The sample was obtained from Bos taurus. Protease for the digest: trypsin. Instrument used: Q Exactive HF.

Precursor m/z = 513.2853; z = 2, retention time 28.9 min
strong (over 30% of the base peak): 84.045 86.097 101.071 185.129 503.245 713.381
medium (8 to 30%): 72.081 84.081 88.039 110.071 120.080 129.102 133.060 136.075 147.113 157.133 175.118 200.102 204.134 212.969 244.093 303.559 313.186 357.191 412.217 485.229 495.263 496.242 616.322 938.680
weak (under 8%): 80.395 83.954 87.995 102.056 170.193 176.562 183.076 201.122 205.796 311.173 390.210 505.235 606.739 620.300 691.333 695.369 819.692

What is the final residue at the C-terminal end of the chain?
It is lysine (K).

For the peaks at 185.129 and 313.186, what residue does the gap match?
The spacing comes out at 128.057. That corresponds to glutamine (Q), residue mass 128.059.

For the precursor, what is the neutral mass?
1024.556 Da, from (m/z − 1.00728) × 2.

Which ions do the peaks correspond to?
147.113 -> y1; 204.134 -> y2; 503.245 -> y5; 713.381 -> y7; 357.191 -> y7 2+; 185.129 -> b2; 313.186 -> b3; 129.102 -> y1-H2O; 485.229 -> y5-H2O; 695.369 -> y7-H2O; 412.217 -> y8-H2O 2+; 157.133 -> a2; 200.102 -> internal AQ; 84.045 -> immonium Q-NH3; 84.081 -> immonium K-NH3; 86.097 -> immonium L/I; 88.039 -> immonium D; 101.071 -> immonium Q

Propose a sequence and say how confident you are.
1. LAQPLPSDGK, probability 0.99